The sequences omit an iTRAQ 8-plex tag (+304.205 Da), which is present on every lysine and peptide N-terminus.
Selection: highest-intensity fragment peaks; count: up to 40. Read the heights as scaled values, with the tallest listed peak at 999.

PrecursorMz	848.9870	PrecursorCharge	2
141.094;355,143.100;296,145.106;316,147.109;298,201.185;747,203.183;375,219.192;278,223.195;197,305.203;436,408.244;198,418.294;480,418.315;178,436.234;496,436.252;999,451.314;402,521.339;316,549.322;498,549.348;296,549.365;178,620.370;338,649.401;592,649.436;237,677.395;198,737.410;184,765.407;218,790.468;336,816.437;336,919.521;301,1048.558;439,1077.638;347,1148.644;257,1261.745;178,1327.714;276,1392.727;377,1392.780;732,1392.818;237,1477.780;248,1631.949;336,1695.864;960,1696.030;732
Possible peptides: {"MIAGLEEPTK": 0.99}
Modified residues: only the fixed ones | Molecular formula: C61[13C]14H129N17[15N]2O22S | Theoretical neutral mass: 1695.9691 Da | Error: -5.7 ppm | Share of listed intensity explained: 36% | Neutral mass: 1695.959 Da | Order not shown by the fragments: P8-T9
What each peak is: 408.244 a1; 436.252 b1; 451.314 y1; 521.339 a2; 549.348 b2; 620.370 b3; 649.401 a4; 649.436 y3; 677.395 b4; 790.468 b5; 919.521 b6; 1048.558 b7; 1077.638 y7; 1148.644 y8; 1261.745 y9

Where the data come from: The sample originates from Thermococcus eurythermalis. Cells lysed in urea/thiourea/CHAPS buffer, reduced, alkylated and acetone-precipitated; trypsin digest; 8-plex iTRAQ labelling; SCX fractionation into 20 fractions; nano-LC C18 reversed-phase, TripleTOF 5600, IDA positive mode. Cleavage enzyme: trypsin. Spectra were acquired on TripleTOF 5600.